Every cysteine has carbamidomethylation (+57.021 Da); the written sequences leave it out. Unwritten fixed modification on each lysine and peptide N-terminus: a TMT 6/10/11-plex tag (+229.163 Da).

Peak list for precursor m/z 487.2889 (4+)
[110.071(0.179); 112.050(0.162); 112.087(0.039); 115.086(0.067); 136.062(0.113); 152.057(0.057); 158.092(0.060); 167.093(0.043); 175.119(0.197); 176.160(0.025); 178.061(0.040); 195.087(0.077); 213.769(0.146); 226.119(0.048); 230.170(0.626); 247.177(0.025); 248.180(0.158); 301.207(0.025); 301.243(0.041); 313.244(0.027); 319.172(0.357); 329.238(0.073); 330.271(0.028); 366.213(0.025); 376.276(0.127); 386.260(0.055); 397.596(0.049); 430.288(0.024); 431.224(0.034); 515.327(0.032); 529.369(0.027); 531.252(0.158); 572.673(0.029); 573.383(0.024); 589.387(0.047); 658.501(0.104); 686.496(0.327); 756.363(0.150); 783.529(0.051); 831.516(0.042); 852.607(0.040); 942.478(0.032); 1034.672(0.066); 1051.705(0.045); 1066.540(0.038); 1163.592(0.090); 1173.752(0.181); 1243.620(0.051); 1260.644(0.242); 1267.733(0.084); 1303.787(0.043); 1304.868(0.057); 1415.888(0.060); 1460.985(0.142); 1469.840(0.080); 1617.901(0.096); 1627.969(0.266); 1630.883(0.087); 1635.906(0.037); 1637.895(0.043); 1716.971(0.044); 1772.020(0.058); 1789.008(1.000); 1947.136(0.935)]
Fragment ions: {"112.087": "R-NH3 immonium", "158.092": "y1-NH3", "175.119": "y1", "230.170": "cleaved tag", "301.243": "a1", "319.172": "y3", "329.238": "b1", "397.596": "b7+++", "531.252": "y5", "658.501": "a2", "686.496": "b2", "756.363": "y7", "1034.672": "b6", "1066.540": "y10", "1163.592": "y11", "1173.752": "b7-NH3", "1243.620": "y12-NH3", "1260.644": "y12", "1415.888": "b9", "1617.901": "y13", "1627.969": "b11", "1772.020": "b13"}
Sequence: VKPPPGRPQPDSGR 99%
Modifications: only the fixed ones; Precursor error: +0.1 ppm; Share of listed intensity explained: 43%; Backbone bonds with an ion: 9 of 13; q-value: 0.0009; Observed mass: 1945.126 Da; Order not fixed by the main ion series: P5-G6, P8-Q9, P10-D11, S12-G13

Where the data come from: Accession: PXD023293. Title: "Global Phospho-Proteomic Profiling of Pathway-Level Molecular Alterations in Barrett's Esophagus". The material is from Homo sapiens. The sample: material: esophageal biopsy; multiplexed: Barrett's esophagus, paired adjacent normal and non-Barrett's control biopsies. Enzyme used for proteolysis: trypsin. Analysis was carried out on Q Exactive HF-X. Where isotope peaks gave a fragment's charge, it was converted to its singly charged m/z.